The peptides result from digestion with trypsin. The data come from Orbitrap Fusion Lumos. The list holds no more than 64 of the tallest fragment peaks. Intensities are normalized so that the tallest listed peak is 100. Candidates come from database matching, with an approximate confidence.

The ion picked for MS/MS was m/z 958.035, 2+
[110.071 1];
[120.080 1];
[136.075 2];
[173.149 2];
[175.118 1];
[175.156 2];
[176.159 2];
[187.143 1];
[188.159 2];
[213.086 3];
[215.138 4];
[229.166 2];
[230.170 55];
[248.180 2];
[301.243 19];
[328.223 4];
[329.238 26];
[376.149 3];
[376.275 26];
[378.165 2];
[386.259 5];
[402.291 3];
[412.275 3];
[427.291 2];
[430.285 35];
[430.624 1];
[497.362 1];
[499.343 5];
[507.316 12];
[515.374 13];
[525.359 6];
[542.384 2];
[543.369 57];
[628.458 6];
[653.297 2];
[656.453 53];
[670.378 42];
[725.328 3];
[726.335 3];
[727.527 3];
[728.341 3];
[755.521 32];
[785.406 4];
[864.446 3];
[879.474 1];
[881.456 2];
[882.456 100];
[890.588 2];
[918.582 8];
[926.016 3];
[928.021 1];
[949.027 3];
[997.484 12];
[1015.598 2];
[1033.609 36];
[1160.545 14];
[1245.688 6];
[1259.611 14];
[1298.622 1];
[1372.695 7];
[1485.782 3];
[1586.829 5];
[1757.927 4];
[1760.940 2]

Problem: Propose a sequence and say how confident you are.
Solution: [+229.1629]-VTLIVYDPDYMK[+229.1629]
Chance of being right: 99%

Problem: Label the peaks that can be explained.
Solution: [(136.08, "imm(Y)"), (187.14, "internal TL-CO"), (213.09, "internal DP"), (215.14, "internal TL"), (230.17, "whole tag"), (301.24, "a1"), (328.22, "internal TLI"), (329.24, "b1"), (376.15, "internal YDP"), (376.28, "y1"), (378.17, "internal VYD"), (402.29, "a2"), (412.28, "b2-H2O"), (427.29, "internal TLIV"), (430.29, "b2"), (507.32, "y2"), (515.37, "a3"), (525.36, "b3-H2O"), (543.37, "b3"), (628.46, "a4"), (656.45, "b4"), (670.38, "y3"), (727.53, "a5"), (755.52, "b5"), (785.41, "y4"), (864.45, "y5-H2O"), (882.46, "y5"), (890.59, "a6"), (918.58, "b6"), (949.03, "precursor-H2O 2+"), (997.48, "y6"), (1015.60, "b7-H2O"), (1033.61, "b7"), (1160.55, "y7"), (1245.69, "b9"), (1259.61, "y8"), (1372.70, "y9"), (1485.78, "y10"), (1586.83, "y11")]

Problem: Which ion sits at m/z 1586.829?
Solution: That's y11 at m/z 1586.829, in other words the last 11 residues (TLIVYDPDYMK), charge 1+.

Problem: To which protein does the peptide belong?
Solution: Cytochrome P450 family 4 subfamily A member 11 (CYP4A11, A0ABI7ZPL5), residues 95 to 106.

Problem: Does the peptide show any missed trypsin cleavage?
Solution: Zero missed sites.

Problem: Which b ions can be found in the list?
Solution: b1, b2, b3, b4, b5, b6, b7 and b9.